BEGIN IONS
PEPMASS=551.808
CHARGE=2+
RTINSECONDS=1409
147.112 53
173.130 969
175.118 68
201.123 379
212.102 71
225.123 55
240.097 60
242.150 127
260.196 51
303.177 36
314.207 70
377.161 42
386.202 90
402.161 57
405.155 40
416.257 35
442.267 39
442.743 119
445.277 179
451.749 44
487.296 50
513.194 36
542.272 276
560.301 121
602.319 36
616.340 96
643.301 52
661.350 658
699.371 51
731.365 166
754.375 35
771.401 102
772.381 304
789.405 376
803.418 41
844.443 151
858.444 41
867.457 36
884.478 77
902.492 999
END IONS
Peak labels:
147.112,y1
173.130,a2
201.123,b2
242.150,int(LQ)
260.196,y2
314.207,b3
386.202,y7-H2O++
402.161,int(QTDG)
442.267,b4
442.743,y8-H2O++
445.277,y4
451.749,y8++
560.301,y5
661.350,y6
771.401,y7-H2O
772.381,y7-NH3
789.405,y7
884.478,y8-H2O
902.492,y8
Candidates, best first:
  TVLQTDGQLK | 99%
Modifications: none | Calculated mass: 1101.6030 Da | Matched intensity: 77% | Cleavages seen: 7 of 9 | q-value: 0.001 | Observed mass: 1101.601 Da | Order not fixed by the main ion series: T1-V2, G7-Q8

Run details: Taxon: Arabidopsis thaliana. Recorded for this sample: material: cell suspension culture; extract: GSrhino affinity purification, on-bead digest. Proteolysis was carried out with trypsin. What were the spectra measured on? Q Exactive.